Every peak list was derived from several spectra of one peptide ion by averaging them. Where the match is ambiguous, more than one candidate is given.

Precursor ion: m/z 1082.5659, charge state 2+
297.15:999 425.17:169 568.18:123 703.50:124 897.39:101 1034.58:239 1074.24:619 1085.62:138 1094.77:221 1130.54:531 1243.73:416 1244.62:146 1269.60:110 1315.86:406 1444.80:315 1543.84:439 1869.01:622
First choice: PAQPEVVEALQSALNALEER
Confidence: 0.60
Next best: nothing close
Annotation:
297.15 999 b3
425.17 169 n/a
568.18 123 n/a
703.50 124 b7-18
897.39 101 y8-18
1034.58 239 b10
1074.24 619 n/a
1085.62 138 n/a
1094.77 221 n/a
1130.54 531 y10
1243.73 416 y11
1244.62 146 y11 iso1
1269.60 110 n/a
1315.86 406 n/a
1444.80 315 n/a
1543.84 439 n/a
1869.01 622 n/a

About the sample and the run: Taxonomy: Escherichia coli. Fragmentation = HCD. Expect fragment mass errors of up to 0.5 m/z.